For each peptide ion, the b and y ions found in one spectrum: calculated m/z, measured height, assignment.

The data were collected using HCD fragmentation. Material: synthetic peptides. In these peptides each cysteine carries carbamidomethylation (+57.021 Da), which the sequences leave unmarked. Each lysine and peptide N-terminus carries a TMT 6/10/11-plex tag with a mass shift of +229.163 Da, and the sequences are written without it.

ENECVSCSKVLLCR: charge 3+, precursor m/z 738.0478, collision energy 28
mz: 175.119; intensity: 100; label: y1
mz: 335.150; intensity: 26; label: y2
mz: 359.213; intensity: 55; label: b1
mz: 448.234; intensity: 23; label: y3
mz: 473.256; intensity: 20; label: b2
mz: 509.326; intensity: 8; label: y6²⁺
mz: 552.842; intensity: 20; label: y7²⁺
mz: 561.318; intensity: 15; label: y4
mz: 602.298; intensity: 43; label: b3
mz: 632.857; intensity: 15; label: y8²⁺
mz: 660.386; intensity: 16; label: y5
mz: 676.373; intensity: 29; label: y9²⁺
mz: 725.907; intensity: 17; label: y10²⁺
mz: 762.329; intensity: 32; label: b4
mz: 776.879; intensity: 58; label: b9²⁺
mz: 805.923; intensity: 44; label: y11²⁺
mz: 826.413; intensity: 59; label: b10²⁺
mz: 870.444; intensity: 11; label: y12²⁺
mz: 882.955; intensity: 58; label: b11²⁺
mz: 927.465; intensity: 30; label: y13²⁺
mz: 939.497; intensity: 37; label: b12²⁺
mz: 1019.512; intensity: 46; label: b13²⁺

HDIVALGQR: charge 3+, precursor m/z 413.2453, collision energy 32
mz: 175.119; intensity: 12; label: y1
mz: 184.118; intensity: 8; label: b1²⁺
mz: 237.145; intensity: 2; label: y4²⁺
mz: 241.632; intensity: 30; label: b2²⁺
mz: 298.174; intensity: 16; label: b3²⁺
mz: 303.178; intensity: 2; label: y2
mz: 347.708; intensity: 4; label: b4²⁺
mz: 360.199; intensity: 33; label: y3
mz: 367.229; intensity: 17; label: b1
mz: 473.283; intensity: 33; label: y4
mz: 482.256; intensity: 100; label: b2
mz: 544.320; intensity: 68; label: y5
mz: 595.340; intensity: 41; label: b3
mz: 643.389; intensity: 23; label: y6
mz: 694.409; intensity: 7; label: b4
mz: 756.473; intensity: 1; label: y7
mz: 765.446; intensity: 5; label: b5

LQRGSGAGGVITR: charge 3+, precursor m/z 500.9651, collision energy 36
mz: 175.119; intensity: 65; label: y1
mz: 276.167; intensity: 11; label: y2
mz: 314.211; intensity: 21; label: b3²⁺
mz: 342.721; intensity: 6; label: b4²⁺
mz: 343.254; intensity: 14; label: b1
mz: 389.251; intensity: 25; label: y3
mz: 414.748; intensity: 3; label: b6²⁺
mz: 450.267; intensity: 6; label: b7²⁺
mz: 471.313; intensity: 13; label: b2
mz: 478.777; intensity: 5; label: b8²⁺
mz: 507.288; intensity: 56; label: b9²⁺
mz: 515.791; intensity: 4; label: y11²⁺
mz: 545.341; intensity: 14; label: y5
mz: 556.822; intensity: 100; label: b10²⁺
mz: 579.821; intensity: 13; label: y12²⁺
mz: 602.362; intensity: 56; label: y6
mz: 613.364; intensity: 48; label: b11²⁺
mz: 663.888; intensity: 28; label: b12²⁺
mz: 673.399; intensity: 91; label: y7
mz: 730.421; intensity: 20; label: y8
mz: 817.453; intensity: 10; label: y9
mz: 874.474; intensity: 19; label: y10
mz: 1013.569; intensity: 9; label: b9
mz: 1112.637; intensity: 8; label: b10

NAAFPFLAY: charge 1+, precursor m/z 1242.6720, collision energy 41
mz: 182.081; intensity: 1; label: y1
mz: 253.118; intensity: 1; label: y2
mz: 344.213; intensity: 54; label: b1
mz: 415.250; intensity: 100; label: b2
mz: 486.287; intensity: 82; label: b3
mz: 633.356; intensity: 22; label: b4
mz: 730.409; intensity: 2; label: b5
mz: 877.477; intensity: 1; label: b6

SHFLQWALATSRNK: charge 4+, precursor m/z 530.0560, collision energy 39
mz: 227.634; intensity: 14; label: b2²⁺
mz: 301.168; intensity: 35; label: b3²⁺
mz: 317.202; intensity: 11; label: b1
mz: 323.714; intensity: 1; label: y3²⁺
mz: 357.710; intensity: 12; label: b4²⁺
mz: 367.230; intensity: 4; label: y4²⁺
mz: 376.276; intensity: 84; label: y1
mz: 417.753; intensity: 8; label: y5²⁺
mz: 421.740; intensity: 17; label: b5²⁺
mz: 453.272; intensity: 28; label: y6²⁺
mz: 454.261; intensity: 100; label: b2
mz: 490.319; intensity: 9; label: y2
mz: 509.814; intensity: 44; label: y7²⁺
mz: 514.779; intensity: 4; label: b6²⁺
mz: 545.333; intensity: 72; label: y8²⁺
mz: 550.298; intensity: 6; label: b7²⁺
mz: 601.330; intensity: 33; label: b3
mz: 638.372; intensity: 62; label: y9²⁺
mz: 702.401; intensity: 24; label: y10²⁺
mz: 714.414; intensity: 16; label: b4
mz: 758.943; intensity: 6; label: y11²⁺
mz: 842.472; intensity: 6; label: b5
mz: 905.537; intensity: 8; label: y6
mz: 1018.621; intensity: 2; label: y7
mz: 1089.658; intensity: 2; label: y8

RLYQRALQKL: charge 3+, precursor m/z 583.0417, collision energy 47
mz: 132.102; intensity: 16; label: y1
mz: 193.639; intensity: 37; label: b1²⁺
mz: 386.271; intensity: 76; label: b1
mz: 395.742; intensity: 17; label: b4²⁺
mz: 473.793; intensity: 30; label: b5²⁺
mz: 489.360; intensity: 96; label: y2
mz: 499.355; intensity: 11; label: b2
mz: 543.353; intensity: 44; label: y7²⁺
mz: 565.853; intensity: 16; label: b7²⁺
mz: 617.418; intensity: 100; label: y3
mz: 624.885; intensity: 31; label: y8²⁺
mz: 629.883; intensity: 26; label: b8²⁺
mz: 662.419; intensity: 30; label: b3
mz: 681.427; intensity: 14; label: y9²⁺
mz: 790.477; intensity: 53; label: b4
mz: 801.540; intensity: 43; label: y5
mz: 1130.700; intensity: 14; label: b7
mz: 1258.758; intensity: 27; label: b8

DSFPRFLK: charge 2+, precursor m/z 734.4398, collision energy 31
mz: 345.197; intensity: 12; label: b1
mz: 376.276; intensity: 17; label: y1
mz: 416.729; intensity: 2; label: b5²⁺
mz: 432.229; intensity: 6; label: b2
mz: 445.295; intensity: 8; label: y5²⁺
mz: 489.360; intensity: 7; label: y2
mz: 490.264; intensity: 1; label: b6²⁺
mz: 518.829; intensity: 3; label: y6²⁺
mz: 546.806; intensity: 2; label: b7²⁺
mz: 562.345; intensity: 100; label: y7²⁺
mz: 579.298; intensity: 10; label: b3
mz: 636.428; intensity: 9; label: y3

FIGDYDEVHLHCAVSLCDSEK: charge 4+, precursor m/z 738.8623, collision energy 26
mz: 376.276; intensity: 78; label: y1
mz: 434.208; intensity: 49; label: y5²⁺
mz: 490.750; intensity: 14; label: y6²⁺
mz: 505.318; intensity: 43; label: y2
mz: 534.266; intensity: 7; label: y7²⁺
mz: 572.607; intensity: 25; label: b12³⁺
mz: 592.350; intensity: 78; label: y3
mz: 596.286; intensity: 46; label: b13³⁺
mz: 629.308; intensity: 31; label: b14³⁺
mz: 653.319; intensity: 27; label: b9²⁺
mz: 658.319; intensity: 58; label: b15³⁺
mz: 662.371; intensity: 9; label: b4
mz: 696.014; intensity: 14; label: b16³⁺
mz: 707.377; intensity: 100; label: y4
mz: 749.357; intensity: 14; label: b17³⁺
mz: 787.700; intensity: 53; label: b18³⁺
mz: 816.710; intensity: 14; label: b19³⁺
mz: 858.406; intensity: 7; label: b12²⁺
mz: 867.408; intensity: 69; label: y5
mz: 893.925; intensity: 32; label: b13²⁺
mz: 940.461; intensity: 6; label: b6
mz: 943.459; intensity: 64; label: b14²⁺
mz: 980.492; intensity: 9; label: y6
mz: 986.975; intensity: 27; label: b15²⁺
mz: 1043.517; intensity: 25; label: b16²⁺
mz: 1067.524; intensity: 10; label: y7
mz: 1069.504; intensity: 10; label: b7